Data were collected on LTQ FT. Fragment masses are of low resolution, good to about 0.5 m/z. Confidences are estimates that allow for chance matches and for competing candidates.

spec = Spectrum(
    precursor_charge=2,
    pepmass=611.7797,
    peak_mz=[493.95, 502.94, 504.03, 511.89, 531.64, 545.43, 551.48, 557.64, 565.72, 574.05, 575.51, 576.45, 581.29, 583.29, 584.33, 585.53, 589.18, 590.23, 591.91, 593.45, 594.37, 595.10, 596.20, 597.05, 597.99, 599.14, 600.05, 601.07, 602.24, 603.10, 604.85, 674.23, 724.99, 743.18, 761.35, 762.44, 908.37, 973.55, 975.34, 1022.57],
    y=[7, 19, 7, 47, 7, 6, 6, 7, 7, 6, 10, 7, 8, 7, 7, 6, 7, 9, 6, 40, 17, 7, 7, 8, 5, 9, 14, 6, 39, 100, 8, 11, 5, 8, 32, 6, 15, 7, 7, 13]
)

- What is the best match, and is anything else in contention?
  SLNFSEC(+57.02)HTK
Est. probability: 0.99

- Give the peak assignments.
  prec-H2O^2+ at 603.10; y8^2+ at 511.89; y6 at 761.35; y8-H2O^2+ at 502.94; y7 at 908.37; y8 at 1022.57; y5 at 674.23; b8 at 975.34; y4 at 545.43; y6 M+1 at 762.44

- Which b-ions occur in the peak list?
  b8.